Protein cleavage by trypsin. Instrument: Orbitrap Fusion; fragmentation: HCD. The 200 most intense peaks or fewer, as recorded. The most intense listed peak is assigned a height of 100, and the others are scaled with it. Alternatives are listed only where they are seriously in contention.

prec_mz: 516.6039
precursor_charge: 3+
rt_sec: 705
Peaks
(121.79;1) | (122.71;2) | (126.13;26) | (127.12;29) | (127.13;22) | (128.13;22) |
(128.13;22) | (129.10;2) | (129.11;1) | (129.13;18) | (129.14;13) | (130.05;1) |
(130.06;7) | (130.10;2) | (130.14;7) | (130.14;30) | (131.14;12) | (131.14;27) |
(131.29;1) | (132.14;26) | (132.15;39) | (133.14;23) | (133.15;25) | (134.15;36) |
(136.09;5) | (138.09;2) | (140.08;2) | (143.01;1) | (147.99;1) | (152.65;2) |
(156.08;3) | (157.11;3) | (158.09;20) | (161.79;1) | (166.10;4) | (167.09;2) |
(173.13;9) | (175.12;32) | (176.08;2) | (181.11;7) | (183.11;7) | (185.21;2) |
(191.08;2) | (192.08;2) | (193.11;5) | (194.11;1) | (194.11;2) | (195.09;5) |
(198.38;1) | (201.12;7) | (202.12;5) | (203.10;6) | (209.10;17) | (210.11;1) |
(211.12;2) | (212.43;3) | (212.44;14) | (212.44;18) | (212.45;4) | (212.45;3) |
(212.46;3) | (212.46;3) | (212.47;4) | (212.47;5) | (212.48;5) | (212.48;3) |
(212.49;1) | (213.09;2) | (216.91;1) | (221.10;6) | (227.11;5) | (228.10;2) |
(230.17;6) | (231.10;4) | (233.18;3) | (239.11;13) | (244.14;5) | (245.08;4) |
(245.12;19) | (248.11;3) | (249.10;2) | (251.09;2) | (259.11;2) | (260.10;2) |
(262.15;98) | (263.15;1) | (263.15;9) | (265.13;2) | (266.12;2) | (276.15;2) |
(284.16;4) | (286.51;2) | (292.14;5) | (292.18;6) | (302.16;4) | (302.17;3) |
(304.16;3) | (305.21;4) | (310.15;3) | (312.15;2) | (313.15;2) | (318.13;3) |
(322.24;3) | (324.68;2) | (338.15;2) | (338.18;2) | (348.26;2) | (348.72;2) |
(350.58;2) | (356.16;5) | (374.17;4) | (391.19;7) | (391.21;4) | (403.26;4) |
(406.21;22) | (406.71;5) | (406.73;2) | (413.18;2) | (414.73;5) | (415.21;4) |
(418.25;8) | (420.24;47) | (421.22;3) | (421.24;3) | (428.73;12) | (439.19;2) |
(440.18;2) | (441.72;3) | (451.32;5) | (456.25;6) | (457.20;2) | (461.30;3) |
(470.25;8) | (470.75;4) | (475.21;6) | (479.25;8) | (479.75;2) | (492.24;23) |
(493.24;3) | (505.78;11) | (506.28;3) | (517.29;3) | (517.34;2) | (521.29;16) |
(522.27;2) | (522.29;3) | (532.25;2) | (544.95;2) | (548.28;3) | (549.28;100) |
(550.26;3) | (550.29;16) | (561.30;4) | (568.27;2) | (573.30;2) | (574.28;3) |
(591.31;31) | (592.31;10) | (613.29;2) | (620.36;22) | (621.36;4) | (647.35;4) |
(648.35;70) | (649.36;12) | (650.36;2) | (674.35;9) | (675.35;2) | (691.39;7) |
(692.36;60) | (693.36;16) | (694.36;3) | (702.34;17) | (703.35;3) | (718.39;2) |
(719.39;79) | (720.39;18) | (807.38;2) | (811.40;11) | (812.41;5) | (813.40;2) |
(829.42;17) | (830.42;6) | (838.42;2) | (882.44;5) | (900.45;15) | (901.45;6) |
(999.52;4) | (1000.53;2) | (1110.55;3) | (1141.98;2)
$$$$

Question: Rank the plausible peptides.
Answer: [+304.2071]-DEVAHTVTESR [firm]

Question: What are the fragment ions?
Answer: 126.13 tag reporter, 127.12 tag reporter, 127.13 tag reporter, 128.13 tag reporter, 128.13 tag reporter, 129.11 Imm-R, 129.13 tag reporter, 129.14 tag reporter, 130.14 tag reporter, 130.14 tag reporter, 131.14 tag reporter, 131.14 tag reporter, 132.14 tag reporter, 132.15 tag reporter, 133.14 tag reporter, 133.15 tag reporter, 134.15 tag reporter, 157.11 y1-H2O, 158.09 y1-NH3, 173.13 internal-TV-CO, 175.12 y1, 181.11 internal-AH-CO, 183.11 internal-TV-H2O, 201.12 internal-TV, 203.10 internal-TE-CO, 209.10 internal-AH, 210.11 internal-AH+i, 211.12 internal-HT-CO, 213.09 internal-TE-H2O, 221.10 internal-HT-H2O, 231.10 internal-TE, 239.11 internal-HT, 244.14 y2-H2O, 245.12 y2-NH3, 262.15 y2, 263.15 y2+i, 284.16 internal-TVT-H2O, 292.14 internal-AHT-H2O, 302.17 internal-TVT, 305.21 whole tag, 310.15 internal-AHT, 318.13 internal-TES, 338.18 internal-HTV, 374.17 y3-NH3, 391.19 y3, 406.21 y7-H2O(2+), 406.71 y7-H2O(2+)+i, 415.21 y7(2+), 420.24 b1, 421.24 b1+i, 428.73 b5(2+), 441.72 y8-H2O(2+), 470.25 b6-H2O(2+), 470.75 b6-H2O(2+)+i, 475.21 y4-NH3, 479.25 b6(2+), 479.75 b6(2+)+i, 492.24 y4, 493.24 y4+i, 521.29 a2, 522.29 a2+i, 549.28 b2, 550.29 b2+i, 573.30 y5-H2O, 574.28 y5-NH3, 591.31 y5, 592.31 y5+i, 620.36 a3, 621.36 a3+i, 648.35 b3, 649.36 b3+i, 650.36 b3+2i, 674.35 y6-H2O, 675.35 y6-H2O+i, 691.39 a4, 692.36 y6, 693.36 y6+i, 694.36 y6+2i, 719.39 b4, 720.39 b4+i, 811.40 y7-H2O, 812.41 y7-H2O+i, 829.42 y7, 830.42 y7+i, 882.44 y8-H2O, 900.45 y8, 901.45 y8+i, 999.52 y9, 1000.53 y9+i, 1110.55 y10-H2O

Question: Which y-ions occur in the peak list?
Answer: y1, y2, y3, y4, y5, y6, y7, y8 and y9.

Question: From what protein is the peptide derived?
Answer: RAC-beta serine/threonine-protein kinase (Akt2, P47197), residues 192 to 202.